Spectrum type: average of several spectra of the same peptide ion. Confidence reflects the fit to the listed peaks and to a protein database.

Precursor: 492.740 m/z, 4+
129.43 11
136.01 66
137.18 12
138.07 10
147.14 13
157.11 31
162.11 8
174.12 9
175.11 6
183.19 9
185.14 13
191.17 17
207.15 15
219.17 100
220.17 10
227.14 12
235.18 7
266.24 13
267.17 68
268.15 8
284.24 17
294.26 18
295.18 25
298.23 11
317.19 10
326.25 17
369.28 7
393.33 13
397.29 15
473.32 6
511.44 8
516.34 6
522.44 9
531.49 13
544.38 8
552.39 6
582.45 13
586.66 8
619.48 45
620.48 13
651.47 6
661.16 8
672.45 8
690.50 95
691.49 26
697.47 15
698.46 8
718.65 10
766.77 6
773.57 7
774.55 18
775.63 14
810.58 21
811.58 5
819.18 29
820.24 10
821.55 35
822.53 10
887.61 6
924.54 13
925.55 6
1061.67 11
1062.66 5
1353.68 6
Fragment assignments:
y1: 147.14
y2: 284.24
y3: 397.29
y4: 511.44
y5: 582.45
y6: 697.47
y7: 810.58
y8: 924.54
y9: 1061.67
y9++: 531.49
y11++: 661.16
y12++: 718.65
y14++: 819.18
b2: 185.14
y2-H2O: 266.24
b5-NH3: 516.34
a2: 157.11
y2-NH3 or b5++: 267.17
y6 M+1: 698.46
y7 M+1: 811.58
y8 M+1: 925.55
y9 M+1: 1062.66
Plausible peptides:
#1 LAFSNDMQHNIDANLHK (confidence 99%)
PTMs: none; Formula: C84H130N26O27S; Residues the ladder does not order: L1-A2, S4-N5, M7-Q8

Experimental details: The sample was taken from Zea mays. Fragmentation was done with HCD. The fragment scans are low resolution (about ±0.5 m/z).